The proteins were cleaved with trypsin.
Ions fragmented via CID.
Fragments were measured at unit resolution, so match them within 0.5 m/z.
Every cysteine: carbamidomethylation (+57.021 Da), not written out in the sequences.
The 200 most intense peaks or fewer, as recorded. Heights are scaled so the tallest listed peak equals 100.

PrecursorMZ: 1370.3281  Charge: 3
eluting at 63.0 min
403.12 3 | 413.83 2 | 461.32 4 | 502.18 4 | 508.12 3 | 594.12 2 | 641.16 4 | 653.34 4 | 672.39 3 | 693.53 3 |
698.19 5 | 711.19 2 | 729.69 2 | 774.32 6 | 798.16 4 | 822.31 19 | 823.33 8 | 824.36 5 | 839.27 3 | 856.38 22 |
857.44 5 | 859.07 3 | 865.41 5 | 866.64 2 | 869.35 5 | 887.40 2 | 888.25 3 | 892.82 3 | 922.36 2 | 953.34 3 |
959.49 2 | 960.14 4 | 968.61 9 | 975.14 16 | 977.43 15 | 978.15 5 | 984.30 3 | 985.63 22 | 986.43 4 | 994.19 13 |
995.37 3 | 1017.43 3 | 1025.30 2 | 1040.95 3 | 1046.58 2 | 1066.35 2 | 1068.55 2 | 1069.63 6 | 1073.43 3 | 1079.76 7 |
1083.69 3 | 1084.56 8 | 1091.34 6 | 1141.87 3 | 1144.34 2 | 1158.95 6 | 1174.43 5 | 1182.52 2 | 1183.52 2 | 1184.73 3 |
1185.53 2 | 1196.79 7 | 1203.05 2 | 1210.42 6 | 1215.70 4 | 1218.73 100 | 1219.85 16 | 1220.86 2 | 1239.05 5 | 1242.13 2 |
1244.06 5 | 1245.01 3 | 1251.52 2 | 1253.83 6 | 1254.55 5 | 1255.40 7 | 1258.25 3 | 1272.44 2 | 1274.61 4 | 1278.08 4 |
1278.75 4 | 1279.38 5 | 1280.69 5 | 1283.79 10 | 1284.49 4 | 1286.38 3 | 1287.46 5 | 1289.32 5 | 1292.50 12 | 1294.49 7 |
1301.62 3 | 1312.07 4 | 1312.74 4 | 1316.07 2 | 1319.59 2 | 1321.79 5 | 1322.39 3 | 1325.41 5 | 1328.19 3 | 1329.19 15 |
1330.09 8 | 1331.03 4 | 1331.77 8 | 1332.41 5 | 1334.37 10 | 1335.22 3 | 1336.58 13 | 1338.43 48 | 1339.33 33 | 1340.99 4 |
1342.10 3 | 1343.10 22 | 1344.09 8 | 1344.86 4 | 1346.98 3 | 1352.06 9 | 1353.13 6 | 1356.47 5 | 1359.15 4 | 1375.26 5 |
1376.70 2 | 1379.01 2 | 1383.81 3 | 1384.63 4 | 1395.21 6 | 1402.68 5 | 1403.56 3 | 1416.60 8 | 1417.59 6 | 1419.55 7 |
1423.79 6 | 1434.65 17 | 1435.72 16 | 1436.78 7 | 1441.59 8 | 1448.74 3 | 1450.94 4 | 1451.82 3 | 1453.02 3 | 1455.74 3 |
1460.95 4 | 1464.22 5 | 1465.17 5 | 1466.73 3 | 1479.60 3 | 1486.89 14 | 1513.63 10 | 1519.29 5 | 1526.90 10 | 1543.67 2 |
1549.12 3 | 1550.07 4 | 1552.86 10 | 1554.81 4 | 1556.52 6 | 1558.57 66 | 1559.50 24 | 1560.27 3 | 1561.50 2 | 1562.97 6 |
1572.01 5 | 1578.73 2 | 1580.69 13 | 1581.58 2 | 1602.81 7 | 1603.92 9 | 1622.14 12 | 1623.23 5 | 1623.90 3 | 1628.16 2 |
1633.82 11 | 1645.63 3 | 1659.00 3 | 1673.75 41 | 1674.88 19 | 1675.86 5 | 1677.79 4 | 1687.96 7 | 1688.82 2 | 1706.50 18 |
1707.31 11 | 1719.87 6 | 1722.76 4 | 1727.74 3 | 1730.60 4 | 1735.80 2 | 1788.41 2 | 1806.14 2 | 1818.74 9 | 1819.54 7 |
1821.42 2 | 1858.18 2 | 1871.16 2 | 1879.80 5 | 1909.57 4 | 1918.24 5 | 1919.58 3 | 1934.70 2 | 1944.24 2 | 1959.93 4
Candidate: WASQPQPAQPSQQPAAPSSSEPEPLEAEVVEPVEAGQQK (prob. 0.90)
Chemical formula: C178H274N48O64; Calculated mass: 4107.9661 Da; Matched intensity: 36%; Bonds covered: 13 of 38; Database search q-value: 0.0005; Neutral mass: 4107.962 Da; Order not shown by the fragments: W1-Q4, P5-Q6, P7-A8, P10-Q13, P14-A15, P17-E21, P22-E23, P24-V29, P32-G36, Q37-K39
Fragment ions:
- y23++, 1218.73
- y30++, 1558.57
- y26++, 1338.43
- b16, 1673.75
- y9, 985.63
- y8, 856.38
- b16 M+1, 1674.88
- y33++, 1706.50
- b13, 1434.65
- b13 M+1, 1435.72
- y18++, 975.14
- y26-H2O++, 1329.19
- b9-NH3, 977.43
- y31++, 1622.14
- b14-H2O or b29++, 1513.63
- y35++, 1818.74
- y10, 1084.56
- b13-H2O, 1416.60
- b15, 1602.81
- b6, 698.19
- y8 M+1, 857.44
- y16, 1722.76
- y9 M+1, 986.43
- y3, 403.12